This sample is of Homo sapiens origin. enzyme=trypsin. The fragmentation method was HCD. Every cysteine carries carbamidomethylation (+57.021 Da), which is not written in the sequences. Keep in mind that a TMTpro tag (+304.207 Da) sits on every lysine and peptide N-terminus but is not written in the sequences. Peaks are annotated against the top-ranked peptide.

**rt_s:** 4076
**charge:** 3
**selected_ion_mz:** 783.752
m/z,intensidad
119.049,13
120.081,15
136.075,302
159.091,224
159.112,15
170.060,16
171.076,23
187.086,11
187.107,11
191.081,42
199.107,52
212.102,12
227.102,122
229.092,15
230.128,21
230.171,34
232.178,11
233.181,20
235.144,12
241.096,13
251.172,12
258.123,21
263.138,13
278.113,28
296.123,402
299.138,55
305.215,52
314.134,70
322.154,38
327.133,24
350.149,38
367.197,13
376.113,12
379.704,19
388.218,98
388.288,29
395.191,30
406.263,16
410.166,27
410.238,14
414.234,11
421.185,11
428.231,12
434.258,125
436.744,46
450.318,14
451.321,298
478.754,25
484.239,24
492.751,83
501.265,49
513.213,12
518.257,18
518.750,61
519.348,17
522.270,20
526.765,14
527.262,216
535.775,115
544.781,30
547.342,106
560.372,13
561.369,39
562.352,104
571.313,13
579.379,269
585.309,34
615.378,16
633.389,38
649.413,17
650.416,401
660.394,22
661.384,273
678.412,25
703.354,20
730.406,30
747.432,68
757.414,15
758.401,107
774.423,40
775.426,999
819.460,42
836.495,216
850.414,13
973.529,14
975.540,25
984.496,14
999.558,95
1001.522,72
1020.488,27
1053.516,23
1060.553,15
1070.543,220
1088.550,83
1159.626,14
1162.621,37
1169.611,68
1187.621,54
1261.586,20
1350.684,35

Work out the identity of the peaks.
451.321 y(1) +K
579.379 y(2) +Q
650.416 y(3) +A
836.495 y(4) +W
999.558 y(5) +Y
1162.621 y(6) +Y
434.258 b(1) +E
547.342 b(2) +I
661.384 b(3) +N
775.426 b(4) +N
1001.522 b(6) +PE
1088.550 b(7) +S
1187.621 b(8) +V
1350.684 b(9) +Y
561.369 y(2)-H2O
562.352 y(2)-NH3
410.238 y(4)-NH3^2
757.414 b(4)-H2O
758.401 b(4)-NH3
984.496 b(6)-NH3
1070.543 b(7)-H2O
1169.611 b(8)-H2O
406.263 a(1)
519.348 a(2)
633.389 a(3)
747.432 a(4)
973.529 a(6)
1060.553 a(7)
1159.626 a(8)
159.112 internal SV-CO
187.107 internal SV
199.107 internal PE-CO
212.102 internal NP
227.102 internal PE
229.092 internal NN
230.128 internal WA-CO
235.144 internal VY-CO
258.123 internal WA
263.138 internal VY
296.123 internal PES-H2O
299.138 internal YY-CO
314.134 internal PES
322.154 internal YW-CO
327.133 internal YY
350.149 internal YW
421.185 internal YWA
513.213 internal YYW
136.075 Imm-Y
159.091 Imm-W
305.215 whole tag

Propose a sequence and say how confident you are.
EINNPESVYYWAQK (high)

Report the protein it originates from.
Deoxyhypusine synthase (DHPS, P49366), residues 213 to 226.

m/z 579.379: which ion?
The peak at m/z 579.379 is assigned to y(2), which represents the last 2 residues (QK), charge 1+.

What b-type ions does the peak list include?
b1, b2, b3, b4, b6, b7, b8 and b9.

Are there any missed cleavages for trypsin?
None.